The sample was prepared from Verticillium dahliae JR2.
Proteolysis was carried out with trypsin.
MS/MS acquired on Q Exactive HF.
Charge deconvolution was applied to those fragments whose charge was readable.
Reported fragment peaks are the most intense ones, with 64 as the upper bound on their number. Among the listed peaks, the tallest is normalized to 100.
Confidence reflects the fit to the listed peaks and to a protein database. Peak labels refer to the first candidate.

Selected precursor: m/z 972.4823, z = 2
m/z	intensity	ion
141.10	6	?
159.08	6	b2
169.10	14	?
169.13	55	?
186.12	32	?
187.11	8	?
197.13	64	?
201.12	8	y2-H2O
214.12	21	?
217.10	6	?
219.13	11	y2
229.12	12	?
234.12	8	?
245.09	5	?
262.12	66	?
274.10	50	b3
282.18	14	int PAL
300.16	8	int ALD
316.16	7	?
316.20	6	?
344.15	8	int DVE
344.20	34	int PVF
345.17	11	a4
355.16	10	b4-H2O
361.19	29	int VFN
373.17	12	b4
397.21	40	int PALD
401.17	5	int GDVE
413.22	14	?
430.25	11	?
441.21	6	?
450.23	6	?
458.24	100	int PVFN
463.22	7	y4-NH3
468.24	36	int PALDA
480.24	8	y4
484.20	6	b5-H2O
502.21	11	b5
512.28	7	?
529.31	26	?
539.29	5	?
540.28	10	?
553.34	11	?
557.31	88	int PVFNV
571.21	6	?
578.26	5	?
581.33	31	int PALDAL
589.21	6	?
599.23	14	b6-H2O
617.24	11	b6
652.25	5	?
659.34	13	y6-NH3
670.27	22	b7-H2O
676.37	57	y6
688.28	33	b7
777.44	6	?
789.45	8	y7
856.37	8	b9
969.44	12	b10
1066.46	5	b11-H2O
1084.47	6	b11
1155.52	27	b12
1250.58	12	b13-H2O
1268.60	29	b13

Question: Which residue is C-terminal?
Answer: Threonine, i.e. T.

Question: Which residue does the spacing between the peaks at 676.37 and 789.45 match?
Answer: A gap of 113.08 fits leucine or isoleucine (L/I), residue mass 113.08.

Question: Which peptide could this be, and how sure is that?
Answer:
* TGDVEDAPALDALPVFNVT, 99%

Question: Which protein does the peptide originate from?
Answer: Rieske domain-containing protein (VDGE_06722, A0A444RVY4), residues 117 to 135 (shared; other genes: 1).

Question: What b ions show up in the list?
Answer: b2, b3, b4, b5, b6, b7, b9, b10, b11, b12 and b13.

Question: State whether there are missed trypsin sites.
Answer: It has none.

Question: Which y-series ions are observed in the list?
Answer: y2, y4, y6 and y7.